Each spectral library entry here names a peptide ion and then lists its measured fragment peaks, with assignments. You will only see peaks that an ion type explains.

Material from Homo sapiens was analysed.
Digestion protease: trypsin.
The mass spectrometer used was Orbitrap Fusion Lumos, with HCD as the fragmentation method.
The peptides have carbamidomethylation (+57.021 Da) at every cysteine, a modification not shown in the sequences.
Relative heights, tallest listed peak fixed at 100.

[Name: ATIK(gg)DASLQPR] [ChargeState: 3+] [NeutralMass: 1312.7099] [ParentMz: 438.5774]
Peak m/z  Relative  label
-----------------------------
145.096   39        a(2)+
155.081   6         b(2)-H2O+
158.092   4         y(1)-NH3+
159.076   5         int AS
173.091   24        b(2)+
173.128   15        int SL-CO
175.118   38        y(1)+
201.123   5         int SL
242.149   8         int LQ
255.145   27        y(2)-NH3+
268.166   8         b(3)-H2O+
272.171   100       y(2)+
329.180   5         int SLQ
356.228   4         int IK(gg)
358.172   9         int K(gg)D
382.219   12        y(3)-H2O+
383.204   22        y(3)-NH3+
400.230   69        y(3)+
429.208   15        int K(gg)DA
513.314   62        y(4)+
514.781   17        y(8)++
516.242   10        int K(gg)DAS
571.318   10        y(9)++
583.317   7         y(5)-NH3+
600.346   77        y(5)+
653.375   5         y(6)-H2O+
654.355   6         y(6)-NH3+
671.383   47        y(6)+
768.400   9         y(7)-H2O+
786.409   87        y(7)+
914.499   6         b(8)+
1028.547  19        y(8)+
Reliability: 99%

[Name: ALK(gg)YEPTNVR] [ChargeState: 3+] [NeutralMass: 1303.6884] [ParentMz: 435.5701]
Peak m/z  Relative  label
-----------------------------
136.075   35        Y immonium
157.133   46        a(2)+
175.118   14        y(1)+
181.097   4         int PT-H2O
185.127   11        b(2)+
199.108   3         int PT
214.117   3         int NV
265.117   4         int YE-CO
274.187   8         y(2)+
284.662   3         y(5)-H2O++
293.113   6         int YE
293.667   24        y(5)++
313.150   5         int PTN
349.186   4         y(6)-H2O++
371.201   7         y(3)-NH3+
378.213   9         int K(gg)Y-CO
388.229   22        y(3)+
406.210   7         int K(gg)Y
427.265   19        b(3)+
489.276   34        y(4)+
507.257   5         b(8)-H2O++
519.292   4         int LK(gg)Y
535.250   14        int K(gg)YE
568.320   34        y(5)-H2O+
586.329   100       y(5)+
590.325   6         b(4)+
697.362   17        y(6)-H2O+
715.373   9         y(6)+
719.371   4         b(5)+
860.424   10        y(7)-H2O+
878.433   8         y(7)+
Reliability: 99%